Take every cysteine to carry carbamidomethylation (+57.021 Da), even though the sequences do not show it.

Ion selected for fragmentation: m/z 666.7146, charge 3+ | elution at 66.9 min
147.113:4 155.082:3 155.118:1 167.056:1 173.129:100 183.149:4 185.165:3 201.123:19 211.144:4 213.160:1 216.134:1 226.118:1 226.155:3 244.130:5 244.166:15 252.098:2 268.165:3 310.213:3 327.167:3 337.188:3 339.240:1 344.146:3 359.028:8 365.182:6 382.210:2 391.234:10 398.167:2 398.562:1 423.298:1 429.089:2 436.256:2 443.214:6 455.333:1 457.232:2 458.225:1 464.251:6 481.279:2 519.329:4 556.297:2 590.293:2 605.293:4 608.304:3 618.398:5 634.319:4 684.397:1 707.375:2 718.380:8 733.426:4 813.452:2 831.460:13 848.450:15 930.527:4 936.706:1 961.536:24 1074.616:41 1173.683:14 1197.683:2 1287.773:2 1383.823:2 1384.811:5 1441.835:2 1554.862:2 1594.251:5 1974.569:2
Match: TVSGVNGPLVILDDVKFPK
Conf.: 99%
Mods: none | Molecular formula: C92H152N22O27 | Precursor error: +1.1 ppm | Share of listed intensity explained: 74% | Bond coverage: 12 of 18 | Source protein: Vacuolar proton pump subunit B (G4LWA8) | Location: 28-46 | Order not shown by the fragments: T1-V2, S3-G7, P8-L9
Assigned peaks:
* 147.113 = y1
* 155.082 = int GP
* 173.129 = a2
* 183.149 = int PL-CO
* 185.165 = int LV-CO
* 201.123 = b2
* 211.144 = int PL
* 213.160 = int LV
* 226.118 = int VSG-H2O
* 226.155 = y2-H2O
* 244.130 = int VSG
* 244.166 = y2
* 268.165 = int GPL
* 310.213 = int PLV
* 327.167 = b4-H2O
* 344.146 = int LDD
* 382.210 = int NGPL
* 391.234 = y3
* 423.298 = int PLVI
* 443.214 = int LDDV
* 457.232 = int ILDD
* 458.225 = int DDVK
* 519.329 = y4
* 618.398 = y5
* 733.426 = y6
* 848.450 = y7
* 961.536 = y8
* 1074.616 = y9
* 1173.683 = y10
* 1383.823 = y12

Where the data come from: The sample analysed here came from Schistosoma mansoni. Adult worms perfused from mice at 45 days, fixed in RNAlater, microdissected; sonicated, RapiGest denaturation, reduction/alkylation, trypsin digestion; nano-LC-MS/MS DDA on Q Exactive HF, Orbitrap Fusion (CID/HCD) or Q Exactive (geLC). Conditions of this sample: material: esophageal fragment; time: adult, 45 days after mouse infection. The digest was prepared with trypsin.